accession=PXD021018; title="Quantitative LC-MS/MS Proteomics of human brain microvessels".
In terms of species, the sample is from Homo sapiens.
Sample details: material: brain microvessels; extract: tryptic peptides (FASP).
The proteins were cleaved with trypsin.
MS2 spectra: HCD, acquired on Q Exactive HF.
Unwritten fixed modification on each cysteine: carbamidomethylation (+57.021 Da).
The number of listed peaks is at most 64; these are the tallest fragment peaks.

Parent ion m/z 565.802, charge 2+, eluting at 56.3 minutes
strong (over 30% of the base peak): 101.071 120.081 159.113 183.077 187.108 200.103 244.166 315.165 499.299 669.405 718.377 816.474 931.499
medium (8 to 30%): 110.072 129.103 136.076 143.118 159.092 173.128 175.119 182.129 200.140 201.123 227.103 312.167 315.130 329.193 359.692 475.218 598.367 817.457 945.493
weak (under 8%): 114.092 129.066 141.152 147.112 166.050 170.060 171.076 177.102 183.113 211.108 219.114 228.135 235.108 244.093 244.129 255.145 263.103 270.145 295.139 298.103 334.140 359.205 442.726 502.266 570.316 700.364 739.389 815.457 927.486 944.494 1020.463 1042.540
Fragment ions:
immonium Q	101.071
immonium F	120.081
y1	175.119
b2-NH3	183.077
b2	200.103
int. AVG	228.135
y2-NH3	255.145
b3-NH3	298.103
y3-NH3	312.167
b3	315.130
y3	329.193
int. DFA	334.140
y5	499.299
y6	598.367
y7	669.405
y8	816.474
y9	931.499
y10-NH3	1042.540
Candidate sequences:
- AQDFAVGLGPR (0.99)
Formula: C50H79N15O15 | Calculated monoisotopic mass: 1129.5880 Da | Share of listed intensity explained: 43% | Cleavages seen: 7 of 10 | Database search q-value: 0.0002 | Measured neutral mass: 1129.589 Da | Order not shown by the fragments: A1-Q2, G7-L8, G9-P10